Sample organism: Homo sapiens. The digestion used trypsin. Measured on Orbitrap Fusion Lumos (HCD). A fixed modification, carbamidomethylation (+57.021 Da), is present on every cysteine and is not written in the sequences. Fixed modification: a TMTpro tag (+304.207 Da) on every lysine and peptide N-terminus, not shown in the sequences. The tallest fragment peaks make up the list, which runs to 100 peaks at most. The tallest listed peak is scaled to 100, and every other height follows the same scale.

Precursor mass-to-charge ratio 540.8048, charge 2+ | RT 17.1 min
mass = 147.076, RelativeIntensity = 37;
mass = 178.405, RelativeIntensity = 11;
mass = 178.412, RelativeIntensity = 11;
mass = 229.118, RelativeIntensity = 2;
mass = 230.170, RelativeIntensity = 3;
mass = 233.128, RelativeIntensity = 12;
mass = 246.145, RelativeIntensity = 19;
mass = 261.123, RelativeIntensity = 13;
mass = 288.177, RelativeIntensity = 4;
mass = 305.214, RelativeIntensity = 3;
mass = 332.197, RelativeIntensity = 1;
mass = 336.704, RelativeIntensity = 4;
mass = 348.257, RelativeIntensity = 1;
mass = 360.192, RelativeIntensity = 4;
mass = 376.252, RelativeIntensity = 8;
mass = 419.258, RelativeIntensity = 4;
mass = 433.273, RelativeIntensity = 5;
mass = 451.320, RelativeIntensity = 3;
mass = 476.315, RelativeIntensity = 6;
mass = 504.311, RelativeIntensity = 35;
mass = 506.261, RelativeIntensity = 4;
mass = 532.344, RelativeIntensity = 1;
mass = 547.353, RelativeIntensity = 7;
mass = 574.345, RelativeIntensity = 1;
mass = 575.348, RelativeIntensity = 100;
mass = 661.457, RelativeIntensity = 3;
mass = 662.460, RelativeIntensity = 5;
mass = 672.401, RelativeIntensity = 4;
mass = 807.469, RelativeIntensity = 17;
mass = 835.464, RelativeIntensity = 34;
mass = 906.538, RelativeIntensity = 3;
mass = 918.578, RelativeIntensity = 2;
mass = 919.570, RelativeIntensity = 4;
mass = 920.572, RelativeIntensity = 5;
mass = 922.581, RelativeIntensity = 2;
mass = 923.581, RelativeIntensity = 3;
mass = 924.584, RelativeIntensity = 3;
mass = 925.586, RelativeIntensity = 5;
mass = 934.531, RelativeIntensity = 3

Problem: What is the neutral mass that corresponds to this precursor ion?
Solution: 1079.595 Da, obtained as 2 × (m/z − 1.00728).

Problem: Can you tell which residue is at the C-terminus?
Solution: It is glutamine (Q).

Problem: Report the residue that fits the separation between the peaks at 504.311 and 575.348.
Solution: gap=71.037; residue=alanine (A); residue mass=71.037

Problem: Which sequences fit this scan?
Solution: AGAAPYVQ 99%

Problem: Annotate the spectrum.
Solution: 147.076 y1; 246.145 y2; 506.261 y4; 376.252 b1; 433.273 b2; 504.311 b3; 575.348 b4; 672.401 b5; 835.464 b6; 934.531 b7; 229.118 y2-NH3; 348.257 a1; 476.315 a3; 547.353 a4; 807.469 a6; 906.538 a7; 233.128 int. PY-CO; 261.123 int. PY; 360.192 int. PYV; 305.214 cleaved tag

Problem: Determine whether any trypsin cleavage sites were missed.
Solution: Zero.